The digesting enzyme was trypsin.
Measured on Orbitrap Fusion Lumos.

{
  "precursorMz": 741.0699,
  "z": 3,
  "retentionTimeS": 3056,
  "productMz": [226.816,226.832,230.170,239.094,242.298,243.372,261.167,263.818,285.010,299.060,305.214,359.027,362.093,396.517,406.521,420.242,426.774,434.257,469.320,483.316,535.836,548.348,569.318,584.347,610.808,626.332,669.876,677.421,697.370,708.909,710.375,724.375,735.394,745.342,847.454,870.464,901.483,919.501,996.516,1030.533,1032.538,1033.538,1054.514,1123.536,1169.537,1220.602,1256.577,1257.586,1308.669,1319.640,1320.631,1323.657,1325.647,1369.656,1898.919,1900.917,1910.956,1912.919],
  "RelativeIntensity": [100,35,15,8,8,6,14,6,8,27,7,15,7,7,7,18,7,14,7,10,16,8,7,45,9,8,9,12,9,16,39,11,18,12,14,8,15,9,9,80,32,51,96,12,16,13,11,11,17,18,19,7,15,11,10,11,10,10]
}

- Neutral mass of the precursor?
  Taking the proton mass 1.00728 off the m/z and then multiplying by 3 gives 2220.188 Da.

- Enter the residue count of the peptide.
  Length: 14 residues.

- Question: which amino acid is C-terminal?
  R, arginine.

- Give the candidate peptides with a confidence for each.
  [+304.2071]-DK[+304.2071]ISN[+0.9840]GNWQSHIGR
Confidence: 0.99

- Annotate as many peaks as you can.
    305.21 intact tag
  420.24 b1
  426.77 b2^2
  483.32 b3^2
  569.32 y5
  584.35 b5^2
  669.88 b7^2
  697.37 y6
  735.39 precursor-NH3^3
  870.46 b10^2
  901.48 y13^2
  1054.51 y9
  1169.54 y10
  1256.58 y11
  1257.59 y11+i
  1369.66 y12

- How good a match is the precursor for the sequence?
  Calculation gives m/z 741.0705, hence an error of -0.8 ppm.

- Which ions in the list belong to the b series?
  b1, b2, b3, b5, b7 and b10.